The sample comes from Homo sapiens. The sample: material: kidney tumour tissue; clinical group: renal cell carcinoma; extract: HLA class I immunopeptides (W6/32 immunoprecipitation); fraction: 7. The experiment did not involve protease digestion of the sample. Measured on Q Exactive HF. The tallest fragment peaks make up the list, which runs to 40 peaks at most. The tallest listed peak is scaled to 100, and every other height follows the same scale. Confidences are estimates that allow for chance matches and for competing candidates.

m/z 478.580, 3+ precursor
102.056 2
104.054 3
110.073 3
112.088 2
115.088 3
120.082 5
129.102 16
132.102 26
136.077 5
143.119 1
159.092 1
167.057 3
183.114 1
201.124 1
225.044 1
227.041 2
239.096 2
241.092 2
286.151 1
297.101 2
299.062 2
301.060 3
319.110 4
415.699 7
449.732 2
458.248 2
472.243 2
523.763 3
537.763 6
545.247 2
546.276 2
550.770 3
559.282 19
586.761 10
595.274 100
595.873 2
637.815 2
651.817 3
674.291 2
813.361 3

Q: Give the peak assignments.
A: 132.102 -> y1+, 286.151 -> b2+, 545.247 -> b4+, 674.291 -> b5+, 415.699 -> b6++, 472.243 -> b7++, 537.763 -> b8++, 595.274 -> b9++, 651.817 -> b10++, 813.361 -> b6-NH3+, 586.761 -> b9-NH3++, 102.056 -> E immonium, 104.054 -> M immonium, 112.088 -> R-NH3 immonium

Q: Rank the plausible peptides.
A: REMQERIMDLL
Conf.: firm, 99%

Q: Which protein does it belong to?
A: TOM1-like protein 1 (TOM1L1, O75674), residues 247 to 257.

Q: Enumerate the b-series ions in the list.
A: b2, b4, b5, b6, b7, b8, b9 and b10.